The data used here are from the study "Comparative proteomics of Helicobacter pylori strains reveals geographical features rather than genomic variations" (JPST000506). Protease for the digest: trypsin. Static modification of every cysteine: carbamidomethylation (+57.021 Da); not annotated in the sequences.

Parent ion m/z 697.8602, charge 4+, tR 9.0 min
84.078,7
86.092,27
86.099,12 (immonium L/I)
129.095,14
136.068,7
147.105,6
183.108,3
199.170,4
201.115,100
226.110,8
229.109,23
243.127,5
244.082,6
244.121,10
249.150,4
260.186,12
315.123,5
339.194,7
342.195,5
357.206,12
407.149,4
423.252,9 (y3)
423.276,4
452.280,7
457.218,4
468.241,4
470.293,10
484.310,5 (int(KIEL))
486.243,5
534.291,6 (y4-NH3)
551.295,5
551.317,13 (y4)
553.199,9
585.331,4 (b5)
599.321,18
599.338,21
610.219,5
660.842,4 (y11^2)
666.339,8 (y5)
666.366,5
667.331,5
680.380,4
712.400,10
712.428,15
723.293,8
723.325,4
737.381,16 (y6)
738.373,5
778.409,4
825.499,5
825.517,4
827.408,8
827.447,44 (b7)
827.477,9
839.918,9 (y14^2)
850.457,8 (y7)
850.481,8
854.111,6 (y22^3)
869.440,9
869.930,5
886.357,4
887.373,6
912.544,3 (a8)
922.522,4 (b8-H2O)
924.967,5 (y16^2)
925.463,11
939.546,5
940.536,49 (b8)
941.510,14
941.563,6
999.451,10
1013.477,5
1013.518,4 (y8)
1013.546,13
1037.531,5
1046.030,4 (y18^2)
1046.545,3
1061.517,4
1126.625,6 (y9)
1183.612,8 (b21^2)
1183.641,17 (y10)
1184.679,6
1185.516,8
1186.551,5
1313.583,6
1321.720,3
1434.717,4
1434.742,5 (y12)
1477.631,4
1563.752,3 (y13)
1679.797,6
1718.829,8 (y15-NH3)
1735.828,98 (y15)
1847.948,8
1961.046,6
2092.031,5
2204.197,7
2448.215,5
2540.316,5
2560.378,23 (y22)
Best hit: DILDKIELIGN[Deamidated]ENHGLYLADQYIK
Est. probability: 75%
Other possibilities: DILDKIELIGNEN[Deamidated]HGLYLADQYIK (20%)
Localization is not certain.
Neutral mass: 2787.412 Da